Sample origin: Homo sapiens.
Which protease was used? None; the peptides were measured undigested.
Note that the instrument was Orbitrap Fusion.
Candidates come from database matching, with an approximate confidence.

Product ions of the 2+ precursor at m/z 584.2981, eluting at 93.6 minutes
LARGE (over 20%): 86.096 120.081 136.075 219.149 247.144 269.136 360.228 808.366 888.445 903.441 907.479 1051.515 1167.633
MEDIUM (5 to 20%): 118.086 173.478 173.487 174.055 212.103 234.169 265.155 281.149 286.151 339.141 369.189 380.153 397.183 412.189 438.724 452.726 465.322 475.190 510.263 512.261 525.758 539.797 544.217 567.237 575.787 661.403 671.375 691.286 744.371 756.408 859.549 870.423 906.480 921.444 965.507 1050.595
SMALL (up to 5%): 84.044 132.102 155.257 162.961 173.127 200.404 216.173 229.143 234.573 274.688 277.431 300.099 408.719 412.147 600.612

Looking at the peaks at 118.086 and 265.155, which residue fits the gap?
The two peaks differ by 147.069; this matches phenylalanine (F), residue mass 147.068.

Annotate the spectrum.
y1	118.086
y2	265.155
y3	412.189
y7	808.366
y8	921.444
b2	247.144
b3	360.228
b7	756.408
b8	903.441
y7-CH4SO	744.371
a2	219.149
precursor-NH3^2	575.787
int(PN)	212.103
int(PNGQ)	397.183
int(PNGQM[+15.9949])	544.217
int(PNGQM[+15.9949]F)	691.286
imm(Q-NH3)	84.044
imm(L/I)	86.096
imm(F)	120.081

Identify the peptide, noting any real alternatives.
FVLPNGQM[+15.9949]FV (0.99)

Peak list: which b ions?
b2, b3, b7 and b8.

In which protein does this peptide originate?
Metalloendopeptidase OMA1, mitochondrial (OMA1, Q96E52), residues 298 to 307.